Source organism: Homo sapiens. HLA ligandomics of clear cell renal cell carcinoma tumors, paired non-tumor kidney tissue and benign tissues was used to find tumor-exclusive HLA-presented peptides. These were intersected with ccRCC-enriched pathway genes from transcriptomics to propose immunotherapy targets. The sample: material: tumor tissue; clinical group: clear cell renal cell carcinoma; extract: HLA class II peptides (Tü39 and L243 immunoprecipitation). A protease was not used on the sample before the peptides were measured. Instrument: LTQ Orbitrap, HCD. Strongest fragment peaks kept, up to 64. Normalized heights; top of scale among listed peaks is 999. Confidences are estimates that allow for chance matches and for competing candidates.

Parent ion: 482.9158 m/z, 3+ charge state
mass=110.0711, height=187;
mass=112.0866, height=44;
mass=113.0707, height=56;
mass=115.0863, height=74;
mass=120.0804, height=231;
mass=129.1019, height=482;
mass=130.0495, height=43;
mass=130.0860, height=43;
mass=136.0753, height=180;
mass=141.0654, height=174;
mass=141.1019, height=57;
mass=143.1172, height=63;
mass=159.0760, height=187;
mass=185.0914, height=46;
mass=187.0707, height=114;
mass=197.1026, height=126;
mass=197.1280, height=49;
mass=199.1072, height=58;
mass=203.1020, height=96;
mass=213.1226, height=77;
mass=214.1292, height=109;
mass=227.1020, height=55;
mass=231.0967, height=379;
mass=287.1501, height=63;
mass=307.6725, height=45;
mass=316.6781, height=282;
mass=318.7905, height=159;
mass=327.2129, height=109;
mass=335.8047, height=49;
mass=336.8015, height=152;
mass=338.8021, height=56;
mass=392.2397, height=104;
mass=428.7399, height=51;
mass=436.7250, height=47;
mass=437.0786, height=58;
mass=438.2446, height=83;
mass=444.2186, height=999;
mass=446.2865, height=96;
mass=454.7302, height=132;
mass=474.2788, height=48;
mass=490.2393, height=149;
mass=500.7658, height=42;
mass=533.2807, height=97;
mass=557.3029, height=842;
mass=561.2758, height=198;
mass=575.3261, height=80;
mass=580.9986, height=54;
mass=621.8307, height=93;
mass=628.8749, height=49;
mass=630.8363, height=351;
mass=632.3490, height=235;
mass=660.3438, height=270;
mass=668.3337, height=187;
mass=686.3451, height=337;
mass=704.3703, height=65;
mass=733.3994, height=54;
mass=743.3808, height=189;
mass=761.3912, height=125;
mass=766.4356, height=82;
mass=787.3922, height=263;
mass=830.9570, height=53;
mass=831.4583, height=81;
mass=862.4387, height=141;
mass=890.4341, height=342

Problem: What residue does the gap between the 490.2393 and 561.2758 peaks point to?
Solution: That is a gap of 71.0365, so it matches alanine (A) (residue mass 71.0371).

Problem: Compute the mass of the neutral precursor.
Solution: 1445.726 Da. Working: subtract the proton mass 1.00728 from the m/z, then multiply by 3.

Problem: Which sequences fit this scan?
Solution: GEFRAVTELGRPD
How sure: 0.99

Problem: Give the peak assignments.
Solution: 112.0866 -> immonium R-NH3, 120.0804 -> immonium F, 159.0760 -> a2, 187.0707 -> b2, 214.1292 -> int GR, 231.0967 -> y2, 327.2129 -> int RAV, 444.2186 -> y4, 474.2788 -> int FRAV, 490.2393 -> b4, 533.2807 -> a5, 557.3029 -> y5, 561.2758 -> b5, 621.8307 -> y11-H2O++, 630.8363 -> y11++, 632.3490 -> a6, 660.3438 -> b6, 668.3337 -> y6-H2O, 686.3451 -> y6, 733.3994 -> a7, 743.3808 -> b7-H2O, 761.3912 -> b7, 787.3922 -> y7, 862.4387 -> a8, 890.4341 -> b8

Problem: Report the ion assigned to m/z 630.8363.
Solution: For m/z 630.8363, the assignment is y11++: the last 11 residues (FRAVTELGRPD), charge 2+.

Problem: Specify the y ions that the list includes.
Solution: y2, y4, y5, y6, y7 and y11.